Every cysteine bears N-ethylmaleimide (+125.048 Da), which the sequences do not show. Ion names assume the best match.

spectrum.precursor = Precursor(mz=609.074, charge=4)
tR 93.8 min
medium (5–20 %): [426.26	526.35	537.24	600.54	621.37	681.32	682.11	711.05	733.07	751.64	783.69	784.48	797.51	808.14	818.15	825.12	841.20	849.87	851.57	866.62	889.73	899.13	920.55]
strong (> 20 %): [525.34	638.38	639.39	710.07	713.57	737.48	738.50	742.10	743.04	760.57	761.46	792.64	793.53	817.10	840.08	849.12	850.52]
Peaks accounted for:
mz,ion
792.64,y14++
638.38,b6 or y5
760.57,y21+++
737.48,b7
742.10,y13++
849.12,y15++
525.34,b5
738.50,b7 13C
850.52,b8
713.57,y12++
825.12,b16++
426.26,b4
526.35,b5 13C
851.57,b8 13C
621.37,b6-NH3 or y5-NH3
537.24,y4
Match: [+26.0157]-KGDVVIVLTGWRPGSGFTNTM[+15.9949]R - outside chance, 35%; else anything else - favoured, 65%
Observed mass: 2432.267 Da

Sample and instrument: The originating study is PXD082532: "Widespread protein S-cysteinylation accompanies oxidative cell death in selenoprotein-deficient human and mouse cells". Species in the dataset: Homo sapiens and Mus musculus. In situ TCA precipitation, lysis with NEM thiol blocking, acetone re-precipitation, in-gel trypsin digestion; C18 nanoLC 130-min gradient, Orbitrap Fusion Lumos with FAIMS (-40/-55/-70 V), DDA with HCD and ion-trap MS2. Recorded for this sample: extract: in-gel tryptic digest. Enzyme used for proteolysis: trypsin. Measured on Orbitrap Fusion Lumos (HCD). MS2 resolution: low (0.5 m/z tolerance).